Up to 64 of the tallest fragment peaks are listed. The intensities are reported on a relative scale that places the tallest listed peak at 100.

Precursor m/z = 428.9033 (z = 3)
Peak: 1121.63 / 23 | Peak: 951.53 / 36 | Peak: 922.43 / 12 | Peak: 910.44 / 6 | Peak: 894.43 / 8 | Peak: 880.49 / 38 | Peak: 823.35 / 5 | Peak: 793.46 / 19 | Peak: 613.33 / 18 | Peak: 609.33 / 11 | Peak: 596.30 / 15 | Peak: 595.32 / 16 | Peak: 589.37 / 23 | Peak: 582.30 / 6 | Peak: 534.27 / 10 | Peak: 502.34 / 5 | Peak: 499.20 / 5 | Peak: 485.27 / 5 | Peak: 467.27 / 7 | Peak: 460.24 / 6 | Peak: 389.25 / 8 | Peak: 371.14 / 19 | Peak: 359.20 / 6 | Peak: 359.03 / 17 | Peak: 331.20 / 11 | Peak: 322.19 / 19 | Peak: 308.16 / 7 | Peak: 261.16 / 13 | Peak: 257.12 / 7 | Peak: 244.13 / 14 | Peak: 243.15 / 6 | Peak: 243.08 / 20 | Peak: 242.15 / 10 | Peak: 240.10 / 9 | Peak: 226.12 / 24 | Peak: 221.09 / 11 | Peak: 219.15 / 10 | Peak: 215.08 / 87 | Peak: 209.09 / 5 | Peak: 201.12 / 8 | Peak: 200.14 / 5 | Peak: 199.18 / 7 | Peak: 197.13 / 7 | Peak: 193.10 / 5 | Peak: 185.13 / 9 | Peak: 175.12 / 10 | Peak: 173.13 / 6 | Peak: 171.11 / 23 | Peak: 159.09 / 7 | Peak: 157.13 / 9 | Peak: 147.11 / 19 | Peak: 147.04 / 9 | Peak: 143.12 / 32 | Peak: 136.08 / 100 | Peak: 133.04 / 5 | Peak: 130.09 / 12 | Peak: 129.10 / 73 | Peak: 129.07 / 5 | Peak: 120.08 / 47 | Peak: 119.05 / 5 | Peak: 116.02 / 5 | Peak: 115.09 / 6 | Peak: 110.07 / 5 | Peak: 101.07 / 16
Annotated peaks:
120.08	imm F
129.10	y1-H2O
130.09	y1-NH3
136.08	imm Y
147.11	y1
193.10	a2
221.09	b2
242.15	internal-GLA
389.25	y3
467.27	y9-H2O++
502.34	y4
589.37	y5
793.46	y7
880.49	y8
951.53	y9
1121.63	y11
Rank 1: YGLASGFSINKK
Conf.: fair, 80%
Runners-up: YGLASGFSIKNK [speculative, 20%]
Measured neutral mass: 1283.688 Da

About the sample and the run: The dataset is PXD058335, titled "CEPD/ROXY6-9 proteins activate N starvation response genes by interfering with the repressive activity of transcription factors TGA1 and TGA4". The origin of the sample is Arabidopsis thaliana. Sample conditions: strain: Col-0; material: root; treatment: biotin 150 µM, 1 h; extract: streptavidin pull-down of biotinylated proteins. Protease for the digest: trypsin. MS/MS acquired on Q Exactive HF. Fragment peaks have been charge-reduced to 1+ wherever their charge could be determined.